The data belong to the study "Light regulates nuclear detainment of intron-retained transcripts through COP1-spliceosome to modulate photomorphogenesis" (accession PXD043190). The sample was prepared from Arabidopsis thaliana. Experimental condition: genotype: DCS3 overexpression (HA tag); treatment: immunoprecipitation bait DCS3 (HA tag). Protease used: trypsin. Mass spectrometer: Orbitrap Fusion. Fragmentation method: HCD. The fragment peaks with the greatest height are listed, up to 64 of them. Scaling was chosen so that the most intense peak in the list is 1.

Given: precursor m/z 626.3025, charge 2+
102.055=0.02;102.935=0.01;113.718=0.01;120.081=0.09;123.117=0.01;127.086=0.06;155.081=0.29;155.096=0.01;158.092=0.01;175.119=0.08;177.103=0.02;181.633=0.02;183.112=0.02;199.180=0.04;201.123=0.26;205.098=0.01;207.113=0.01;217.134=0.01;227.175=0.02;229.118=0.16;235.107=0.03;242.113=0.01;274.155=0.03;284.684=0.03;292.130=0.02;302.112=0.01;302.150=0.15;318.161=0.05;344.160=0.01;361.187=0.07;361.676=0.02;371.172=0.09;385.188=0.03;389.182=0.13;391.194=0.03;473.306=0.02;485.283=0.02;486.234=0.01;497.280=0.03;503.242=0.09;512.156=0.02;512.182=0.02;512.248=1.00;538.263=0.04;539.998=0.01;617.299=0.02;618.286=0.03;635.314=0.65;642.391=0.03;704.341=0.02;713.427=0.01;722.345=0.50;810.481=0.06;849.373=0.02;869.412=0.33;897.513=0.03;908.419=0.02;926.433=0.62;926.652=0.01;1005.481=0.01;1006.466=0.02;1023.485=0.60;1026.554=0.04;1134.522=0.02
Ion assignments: 175.119 y(1), 391.194 y(3), 538.263 y(4), 635.314 y(5), 318.161 y(5) 2+, 722.345 y(6), 361.676 y(6) 2+, 869.412 y(7), 926.433 y(8), 1023.485 y(9), 512.248 y(9) 2+, 229.118 b(2), 617.299 b(6), 158.092 y(1)-NH3, 618.286 y(5)-NH3, 704.341 y(6)-H2O, 908.419 y(8)-H2O, 1005.481 y(9)-H2O, 1006.466 y(9)-NH3, 503.242 y(9)-H2O 2+, 1134.522 y(10)-H2O, 201.123 a(2), 127.086 internal PG-CO, 155.081 internal PG, 177.103 internal GF-CO, 205.098 internal GF, 207.113 internal FS-CO, 235.107 internal FS, 292.130 internal GFS, 302.150 internal PGF, 389.182 internal PGFS, 486.234 internal PGFSP, 102.055 immonium E, 120.081 immonium F
Hits:
* VEPGFSPFSER, probability 0.99
Theoretical neutral mass: 1250.5932 Da; Precursor error: -2.2 ppm; Bond coverage: 8 of 10; Precursor neutral mass: 1250.590 Da
Probable co-eluting peptide: LIESPAPGIISR [z=2] - 227.175 b(2), 642.391 y(6), 713.427 y(7), 810.481 y(8), 897.513 y(9), 1026.554 y(10)